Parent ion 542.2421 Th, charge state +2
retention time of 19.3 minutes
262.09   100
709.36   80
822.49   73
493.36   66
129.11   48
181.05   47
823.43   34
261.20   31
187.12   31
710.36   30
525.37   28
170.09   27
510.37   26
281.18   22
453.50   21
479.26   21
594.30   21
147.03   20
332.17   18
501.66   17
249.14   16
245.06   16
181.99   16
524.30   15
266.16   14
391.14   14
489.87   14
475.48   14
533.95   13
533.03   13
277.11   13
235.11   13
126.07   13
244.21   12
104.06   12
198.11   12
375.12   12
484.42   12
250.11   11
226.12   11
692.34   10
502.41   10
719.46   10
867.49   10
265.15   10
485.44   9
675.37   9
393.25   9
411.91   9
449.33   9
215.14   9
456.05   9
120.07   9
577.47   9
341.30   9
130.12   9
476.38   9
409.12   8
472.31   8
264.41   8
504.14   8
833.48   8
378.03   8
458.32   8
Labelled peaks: F immonium = 120.07 | y1-H2O = 129.11 | y1 = 147.03 | b2-NH3 = 245.06 | y2 = 261.20 | b2 = 262.09 | y3 = 332.17 | b3 = 375.12 | y7^2 = 411.91 | y4 = 479.26 | y5 = 594.30 | y6-NH3 = 692.34 | y6 = 709.36 | y6 13C = 710.36 | y7 = 822.49
Match: NM[Oxidation]IDDFANK 0.99
Formula: C45H70N12O17S
Precursor error: -0.6 ppm
Bond coverage: 7 of 8
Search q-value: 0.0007
Precursor neutral mass: 1082.470 Da

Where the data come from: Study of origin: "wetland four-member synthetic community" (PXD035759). Conditions of this sample: organism: Ruminiclostridium cellulolyticum + Desulfovibrio vulgaris + Methanospirillum hungatei + Methanosaeta concilii; strain: H10 + Hildenborough + JF-1 + GP6; material: cells (quad-culture cell pellet); medium: modified VM medium with 10 g/L cellulose. The proteins were cleaved with trypsin. MS/MS on LTQ Orbitrap Elite, fragmentation by HCD. Fragments were measured at unit resolution, so match them within 0.5 m/z.